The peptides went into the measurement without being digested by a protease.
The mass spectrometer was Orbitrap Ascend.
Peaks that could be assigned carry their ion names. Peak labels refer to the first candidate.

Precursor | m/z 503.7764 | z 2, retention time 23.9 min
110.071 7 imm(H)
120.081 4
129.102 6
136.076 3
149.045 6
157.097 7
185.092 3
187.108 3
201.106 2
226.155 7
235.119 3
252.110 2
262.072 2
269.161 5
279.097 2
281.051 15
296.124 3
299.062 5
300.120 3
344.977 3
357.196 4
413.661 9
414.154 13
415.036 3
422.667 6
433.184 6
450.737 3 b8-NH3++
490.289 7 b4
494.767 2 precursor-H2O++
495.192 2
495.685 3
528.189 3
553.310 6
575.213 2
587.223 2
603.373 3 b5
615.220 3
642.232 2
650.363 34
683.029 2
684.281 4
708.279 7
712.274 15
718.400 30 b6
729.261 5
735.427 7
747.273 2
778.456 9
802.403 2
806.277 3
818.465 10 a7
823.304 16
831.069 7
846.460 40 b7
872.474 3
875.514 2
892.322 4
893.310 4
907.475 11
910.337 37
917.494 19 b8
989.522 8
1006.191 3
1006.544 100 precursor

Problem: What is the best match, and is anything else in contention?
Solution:
#1 RPVHLDQAA (98%)

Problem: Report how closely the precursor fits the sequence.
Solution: Theoretical m/z = 503.7751, thus error = +2.6 ppm.

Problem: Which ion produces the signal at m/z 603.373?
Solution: Peak at m/z 603.373, assigned b5: the first 5 residues (RPVHL), charge 1+.

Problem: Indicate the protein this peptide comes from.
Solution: 5'-3' exoribonuclease 2 (XRN2, Q9H0D6), residues 806 to 814.